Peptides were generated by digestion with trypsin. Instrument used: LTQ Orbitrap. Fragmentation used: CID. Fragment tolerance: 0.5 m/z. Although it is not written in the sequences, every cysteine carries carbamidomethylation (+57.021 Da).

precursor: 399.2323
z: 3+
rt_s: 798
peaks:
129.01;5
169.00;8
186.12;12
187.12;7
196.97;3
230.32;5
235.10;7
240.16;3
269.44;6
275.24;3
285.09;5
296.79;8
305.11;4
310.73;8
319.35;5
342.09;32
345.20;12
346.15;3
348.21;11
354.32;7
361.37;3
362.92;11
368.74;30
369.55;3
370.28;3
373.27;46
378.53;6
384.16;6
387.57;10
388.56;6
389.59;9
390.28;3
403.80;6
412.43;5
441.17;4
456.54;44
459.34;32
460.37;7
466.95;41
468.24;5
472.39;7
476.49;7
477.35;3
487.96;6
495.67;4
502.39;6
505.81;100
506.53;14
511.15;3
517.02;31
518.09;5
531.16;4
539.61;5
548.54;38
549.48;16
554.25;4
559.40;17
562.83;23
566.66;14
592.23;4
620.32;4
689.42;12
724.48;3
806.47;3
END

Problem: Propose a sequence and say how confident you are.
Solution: {"ANVRPVSVPEK": "99%"}

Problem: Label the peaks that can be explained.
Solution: 373.27 is y3; 472.39 is y4; 559.40 is y5; 456.54 is y8²⁺; 505.81 is y9²⁺; 562.83 is y10²⁺; 186.12 is b2; 285.09 is b3; 441.17 is b4; 319.35 is b6²⁺; 724.48 is b7; 362.92 is b7²⁺; 412.43 is b8²⁺